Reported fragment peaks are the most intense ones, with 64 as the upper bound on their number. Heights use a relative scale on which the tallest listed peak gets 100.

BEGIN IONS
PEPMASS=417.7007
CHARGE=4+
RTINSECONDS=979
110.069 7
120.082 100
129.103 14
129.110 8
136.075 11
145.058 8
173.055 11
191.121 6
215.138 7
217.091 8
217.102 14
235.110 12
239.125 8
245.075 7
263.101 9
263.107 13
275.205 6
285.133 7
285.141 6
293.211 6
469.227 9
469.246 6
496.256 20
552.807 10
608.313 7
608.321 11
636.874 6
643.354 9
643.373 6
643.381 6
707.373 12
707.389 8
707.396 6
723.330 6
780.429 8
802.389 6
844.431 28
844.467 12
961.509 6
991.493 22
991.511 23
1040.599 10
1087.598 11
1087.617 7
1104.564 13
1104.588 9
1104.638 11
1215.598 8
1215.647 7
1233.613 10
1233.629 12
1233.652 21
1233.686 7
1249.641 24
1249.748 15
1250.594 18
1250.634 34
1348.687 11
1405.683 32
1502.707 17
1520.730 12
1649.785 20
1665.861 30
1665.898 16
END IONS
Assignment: FDGDEIFHVDM[Oxidation]AKK
Certainty: almost certain
Mods: oxidation on M11 | Molecular formula: C74H110N18O24S | Theoretical neutral mass: 1666.7661 Da | Precursor mass error: +4.5 ppm | Matched intensity: 50% | Protein match: HLA class II histocompatibility antigen, DR alpha chain (HLA-DRA, P01903) | Position in protein: 51-64 | Residues the ladder does not order: D10-A12
What each peak is: y2 = 275.205 | y5 = 608.313 | y6 = 707.373 | y7 = 844.431 | y8 = 991.511 | y8^2+ = 496.256 | y9 = 1104.588 | y9^2+ = 552.807 | y10 = 1233.629 | y11 = 1348.687 | y12 = 1405.683 | y12^3+ = 469.227 | y13 = 1520.730 | b2 = 263.101 | y1-H2O = 129.103 | y6-CH4SO = 643.381 | y7-CH4SO = 780.429 | y9-CH4SO = 1040.599 | y9-NH3 = 1087.598 | y10-H2O = 1215.598 | y13-H2O = 1502.707 | a2 = 235.110 | int DG-CO = 145.058 | int DG = 173.055 | int DE = 245.075 | int FH = 285.133 | H immonium = 110.069 | F immonium = 120.082

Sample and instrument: In terms of species, the sample is from Homo sapiens. Sample conditions: run type: fraction series; strain: IHW09075; material: HLA-homozygous B lymphoblastoid cells; medium: RPMI with 15% fetal bovine serum and sodium pyruvate; extract: HLA-DQ-bound peptides (SPVL3 antibody affinity eluate); fraction: RP-HPLC fraction 21. The analysis was done without digesting the sample with a protease. The instrument in this experiment was TripleTOF 5600.